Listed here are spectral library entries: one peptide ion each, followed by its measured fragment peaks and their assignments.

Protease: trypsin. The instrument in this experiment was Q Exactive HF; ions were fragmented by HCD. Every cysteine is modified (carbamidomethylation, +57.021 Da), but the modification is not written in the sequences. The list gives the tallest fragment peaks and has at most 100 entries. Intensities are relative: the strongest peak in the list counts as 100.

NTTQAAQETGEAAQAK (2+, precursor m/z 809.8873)
143.083|6 "int(AA)"
171.077|7
188.103|27 "a2"
198.088|6 "b2-H2O"
200.103|8 "int(QA)"
206.986|12
207.008|15
216.098|57 "b2"
218.150|7 "y2"
230.114|12 "int(TQ)"
271.139|9 "int(QAA)"
281.124|8
299.137|13 "b3-H2O"
301.151|20 "int(TQA)"
304.063|23
346.208|10 "y3"
417.247|20 "y4"
488.284|25 "y5"
498.243|8
516.239|8 "b5"
629.297|7
674.349|25 "y7"
682.762|9
706.173|8
716.479|9
775.393|43 "y8"
886.417|7 "y9-H2O"
904.436|38 "y9"
1015.474|25 "y10-NH3"
1032.499|51 "y10"
1103.534|100 "y11"
1174.566|75 "y12"
1285.616|9 "y13-NH3"
1302.630|10 "y13"
1403.667|8 "y14"
Confidence: firm

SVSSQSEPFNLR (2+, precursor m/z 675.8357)
101.071|19 "Imm-Q"
102.055|2 "Imm-E"
105.066|2
114.091|3
129.066|3
147.077|6 "int(SS-CO)"
157.061|5 "int(SS-H2O)"
159.113|99 "a2"
174.087|1
175.071|8 "int(SS)"
175.119|11 "y1"
181.061|1
187.108|47 "b2"
192.098|3
198.087|5 "int(SQ-H2O)"
199.071|2 "int(SE-H2O)"
206.921|5
216.098|11 "int(SQ)"
217.081|1 "int(SE)"
229.118|2
244.092|1
256.130|7 "b3-H2O"
267.108|2
268.091|2
274.139|15 "b3"
285.120|9 "int(SSQ-H2O)"
286.101|1
288.203|7 "y2"
303.130|9 "int(SSQ)"
323.686|5
325.149|4
327.130|1
343.160|5 "b4-H2O"
354.139|1
355.124|1
359.169|2 "int(PFN)"
360.184|1
361.172|1 "b4"
372.151|5
378.197|3
390.161|5 "int(SSQS)"
402.243|5 "y3"
414.163|1
453.211|1
471.217|2 "b5-H2O"
477.743|1
483.185|1
484.171|1
486.748|9 "y8-H2O++"
489.229|1 "b5"
501.195|4
502.192|1
549.314|4 "y4"
565.267|1
629.348|7
646.367|100 "y5"
653.370|2
654.372|3
757.399|1 "y6-H2O"
775.409|23 "y6"
844.425|4 "y7-H2O"
845.415|2 "y7-NH3"
862.441|72 "y7"
883.392|1
972.491|4 "y8-H2O"
973.477|10 "y8-NH3"
990.500|21 "y8"
1059.511|2
1077.530|23 "y9"
1128.545|2
1146.549|4 "y10-H2O"
1147.536|5 "y10-NH3"
1164.564|51 "y10"
Confidence: firm

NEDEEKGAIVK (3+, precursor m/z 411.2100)
86.097|49 "Imm-L/I"
87.056|39 "a1"
88.040|19 "Imm-D"
101.072|3 "int(GA-CO)"
102.055|35 "Imm-E"
110.072|2
129.066|7 "int(GA)"
129.102|97 "y1-H2O"
130.087|53 "y1-NH3"
136.040|7
139.051|3
140.034|6
147.113|100 "y1"
157.061|8
157.134|3
167.045|11
171.077|4
175.119|3
180.137|7 "y3++"
181.062|11
185.056|12
185.165|3
199.071|15
207.303|8
209.056|8
215.655|3 "y4++"
216.098|19 "a2"
217.082|11 "int(ED-CO)"
226.082|6 "b2-H2O"
227.066|11 "b2-NH3"
228.171|8 "y2-H2O"
235.072|2
237.050|3
240.134|13
241.082|3
242.150|16 "int(GAI)"
244.093|7 "b2"
244.167|2 "y5++"
245.077|10 "int(ED)"
246.181|57 "y2"
254.077|2
261.052|2
265.046|2
279.061|4
282.072|7
283.056|14
297.073|2
299.700|6 "y6-NH3++"
307.057|9
308.213|16 "y6++"
313.225|2
325.067|19
333.510|4
341.220|9 "int(GAIV)"
356.107|3 "int(EDE-H2O)"
359.265|31 "y3"
363.729|31 "y7-H2O++"
369.179|3
370.245|7 "int(KGAI)"
370.522|8
372.734|9 "y7++"
373.851|3
374.119|3 "int(EDE)"
376.524|23
384.104|3
393.856|2
394.191|2
399.861|17
419.247|15
428.251|54 "y8-H2O++"
430.303|10 "y4"
437.258|14 "y8++"
462.705|3
469.313|6
477.759|2
481.275|2
485.761|2 "y9-H2O++"
486.262|8 "y9-NH3++"
487.325|49 "y5"
494.770|39 "y9++"
522.277|2
550.284|9 "y10-H2O++"
557.287|4
559.295|3 "y10++"
564.287|3
565.796|27
578.284|2
610.323|6
615.420|13 "y6"
630.278|3
708.253|3
726.261|7
726.457|2 "y7-H2O"
741.311|2
743.360|3
744.479|5
751.284|2
779.287|2
797.294|3
842.434|2
Confidence: firm

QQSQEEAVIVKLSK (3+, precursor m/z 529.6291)
110.071|5
120.081|19
128.082|6
129.066|47
129.102|78 "y1-H2O"
130.050|7
130.086|9 "y1-NH3"
133.043|7
136.075|9
143.117|16 "int(AV-CO)"
146.092|10
147.113|30 "y1"
157.134|6
169.096|7
171.113|5 "int(AV)"
173.090|5 "int(EA-CO)"
173.128|6 "int(LS-CO)"
175.119|8
185.129|9
185.165|21 "int(VI-CO)"
195.077|8
197.128|6
199.071|6
199.181|5
201.087|6 "int(EA)"
201.123|5 "int(LS)"
203.066|5
207.427|25
212.103|23
212.139|5
213.160|17 "int(VI)"
216.098|32 "int(QS)"
223.070|5
228.134|7
228.170|21 "int(VK)"
234.144|31 "y2"
239.114|9 "b2-H2O"
240.097|51 "b2-NH3"
241.080|10 "int(EE-H2O)"
257.125|8 "b2"
259.092|7 "int(EE)"
261.154|6
262.149|47
287.696|6 "y5++"
299.170|6
309.118|7
310.103|6
326.143|5 "b3-H2O"
327.130|20 "b3-NH3"
330.127|10 "int(EEA)"
341.255|5 "int(IVK)"
344.156|6 "b3"
344.240|26 "y6++"
345.140|7 "int(SQE)"
347.229|35 "y3"
356.648|5
365.652|8
380.203|18
393.777|18 "y7++"
429.294|7 "y8++"
449.723|5
454.202|10 "b4-H2O"
454.339|9 "int(IVKL)"
475.324|49 "y4"
484.804|7 "y9-H2O++"
523.625|6 "parent-H2O+++"
541.369|7
549.332|7 "y10-H2O++"
556.381|7 "y5-H2O"
558.330|7 "y10++"
574.391|75 "y5"
583.249|37 "b5-H2O"
584.244|18
601.257|7 "b5"
613.360|7 "y11-H2O++"
613.854|17 "y11-NH3++"
666.384|7
687.477|100 "y6"
712.287|21 "b6-H2O"
730.305|9 "b6"
759.397|20
783.328|40 "b7-H2O"
786.545|40 "y7"
846.412|6
857.580|23 "y8"
882.392|10 "b8-H2O"
986.607|6
1115.655|8 "y10"
Confidence: firm